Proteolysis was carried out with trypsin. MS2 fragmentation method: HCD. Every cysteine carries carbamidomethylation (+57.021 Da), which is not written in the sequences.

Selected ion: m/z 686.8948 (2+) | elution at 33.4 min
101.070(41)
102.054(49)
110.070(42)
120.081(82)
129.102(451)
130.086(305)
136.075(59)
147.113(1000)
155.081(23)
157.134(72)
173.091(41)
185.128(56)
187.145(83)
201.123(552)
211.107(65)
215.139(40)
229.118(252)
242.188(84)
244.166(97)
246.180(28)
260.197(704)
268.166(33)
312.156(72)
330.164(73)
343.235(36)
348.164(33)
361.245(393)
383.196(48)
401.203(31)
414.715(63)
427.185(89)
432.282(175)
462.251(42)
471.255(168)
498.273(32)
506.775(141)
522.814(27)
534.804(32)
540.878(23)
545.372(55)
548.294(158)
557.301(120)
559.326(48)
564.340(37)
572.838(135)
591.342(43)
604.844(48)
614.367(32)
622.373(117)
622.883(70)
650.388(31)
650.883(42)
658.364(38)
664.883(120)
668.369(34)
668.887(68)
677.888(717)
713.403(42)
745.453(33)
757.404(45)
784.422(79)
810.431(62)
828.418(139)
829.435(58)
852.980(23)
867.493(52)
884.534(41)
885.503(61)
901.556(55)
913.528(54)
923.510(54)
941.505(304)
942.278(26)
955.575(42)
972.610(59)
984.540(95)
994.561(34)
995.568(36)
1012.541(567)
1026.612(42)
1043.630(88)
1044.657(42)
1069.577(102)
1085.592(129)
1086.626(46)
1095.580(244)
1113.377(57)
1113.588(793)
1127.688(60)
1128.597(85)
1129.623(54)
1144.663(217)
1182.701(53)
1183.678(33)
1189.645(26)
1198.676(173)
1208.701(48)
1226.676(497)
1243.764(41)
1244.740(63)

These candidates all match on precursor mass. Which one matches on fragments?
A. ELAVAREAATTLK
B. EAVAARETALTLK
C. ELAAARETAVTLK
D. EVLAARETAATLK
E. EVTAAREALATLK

Choose E, EVTAAREALATLK.

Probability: 0.99
Peak labels: a1 (102.054), y1-18 (129.102), y1-17 (130.086), y1 (147.113), internal TA-18 (155.081), internal AL-28 (157.134), internal TA (173.091), internal AL (185.128), internal TL-28 (187.145), a2 (201.123), b2-18 (211.107), internal TL (215.139), b2 (229.118), y2-18 (242.188), y2 (260.197), b3-18 (312.156), b3 (330.164), y3-18 (343.235), y3 (361.245), b4-18 (383.196), b4 (401.203), b8(2+) (414.715), y4 (432.282), b9-18(2+) (462.251), b9(2+) (471.255), b10(2+) (506.775), y5 (545.372), b11-18(2+) (548.294), b11(2+) (557.301), y11(2+) (572.838), y12(2+) (622.373), precursor-18(2+) (677.888), y7 (745.453), b8 (828.418), y8 (901.556), b9 (941.505), b10 (1012.541), y10 (1043.630), a11 (1085.592), b11-18 (1095.580), b11 (1113.588), y11 (1144.663), a12 (1198.676), b12 (1226.676)